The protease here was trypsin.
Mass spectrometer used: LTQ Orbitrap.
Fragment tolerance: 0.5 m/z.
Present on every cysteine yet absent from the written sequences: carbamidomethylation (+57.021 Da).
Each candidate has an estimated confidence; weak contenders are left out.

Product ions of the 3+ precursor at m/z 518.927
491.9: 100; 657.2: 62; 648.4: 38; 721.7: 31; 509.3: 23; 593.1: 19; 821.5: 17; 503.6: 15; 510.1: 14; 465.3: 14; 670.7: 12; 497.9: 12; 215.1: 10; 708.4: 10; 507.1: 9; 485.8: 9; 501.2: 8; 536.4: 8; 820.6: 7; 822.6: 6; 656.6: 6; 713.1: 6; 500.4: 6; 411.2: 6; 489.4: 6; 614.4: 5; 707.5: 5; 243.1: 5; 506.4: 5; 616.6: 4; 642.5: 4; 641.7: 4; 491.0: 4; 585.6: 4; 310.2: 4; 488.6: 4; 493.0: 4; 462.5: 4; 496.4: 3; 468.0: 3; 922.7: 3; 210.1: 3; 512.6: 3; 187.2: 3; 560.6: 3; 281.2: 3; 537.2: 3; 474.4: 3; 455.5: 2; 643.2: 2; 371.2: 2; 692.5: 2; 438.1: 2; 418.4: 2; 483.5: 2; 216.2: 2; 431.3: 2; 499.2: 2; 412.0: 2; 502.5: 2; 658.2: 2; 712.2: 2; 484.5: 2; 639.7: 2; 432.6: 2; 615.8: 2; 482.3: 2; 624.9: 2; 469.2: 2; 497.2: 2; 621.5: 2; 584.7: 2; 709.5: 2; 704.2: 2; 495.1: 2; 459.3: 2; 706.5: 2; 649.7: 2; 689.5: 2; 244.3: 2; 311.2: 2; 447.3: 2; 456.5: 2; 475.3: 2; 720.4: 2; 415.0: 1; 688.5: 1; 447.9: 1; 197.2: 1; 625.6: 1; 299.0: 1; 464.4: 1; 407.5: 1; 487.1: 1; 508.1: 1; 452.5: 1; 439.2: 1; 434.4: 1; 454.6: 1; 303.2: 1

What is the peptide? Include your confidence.
LEQLHVM(ox)QEQQR
Confidence in the match: high

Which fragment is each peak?
| m/z | ion |
|---|---|
| 657.2 | y10^2 |
| 721.7 | y11^2 |
| 593.1 | y9^2 |
| 215.1 | a2 |
| 536.4 | y8^2 |
| 243.1 | b2 |
| 371.2 | b3 |
| 431.3 | y3 |

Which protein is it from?
SCY1-like protein 2 (Scyl2, Q8CFE4), residues 610 to 621.

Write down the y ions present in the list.
y3, y8, y9, y10 and y11.